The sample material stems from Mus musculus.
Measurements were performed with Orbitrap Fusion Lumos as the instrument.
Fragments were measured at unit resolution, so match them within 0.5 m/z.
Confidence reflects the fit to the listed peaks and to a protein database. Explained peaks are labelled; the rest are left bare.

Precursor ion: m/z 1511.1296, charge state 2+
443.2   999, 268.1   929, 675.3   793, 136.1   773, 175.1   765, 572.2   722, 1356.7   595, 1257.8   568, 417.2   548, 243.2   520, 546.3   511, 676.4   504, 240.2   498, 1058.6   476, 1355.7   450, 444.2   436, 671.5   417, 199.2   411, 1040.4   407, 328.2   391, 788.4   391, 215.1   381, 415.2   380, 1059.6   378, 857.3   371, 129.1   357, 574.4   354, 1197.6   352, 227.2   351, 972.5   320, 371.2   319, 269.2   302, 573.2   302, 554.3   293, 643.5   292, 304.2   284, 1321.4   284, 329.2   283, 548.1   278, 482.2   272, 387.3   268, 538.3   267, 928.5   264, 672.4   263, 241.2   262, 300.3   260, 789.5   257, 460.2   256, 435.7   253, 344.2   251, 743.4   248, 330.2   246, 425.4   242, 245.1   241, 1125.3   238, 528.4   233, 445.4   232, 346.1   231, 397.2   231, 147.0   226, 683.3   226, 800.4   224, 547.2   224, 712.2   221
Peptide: no reliable match
Precursor neutral mass: 3020.245 Da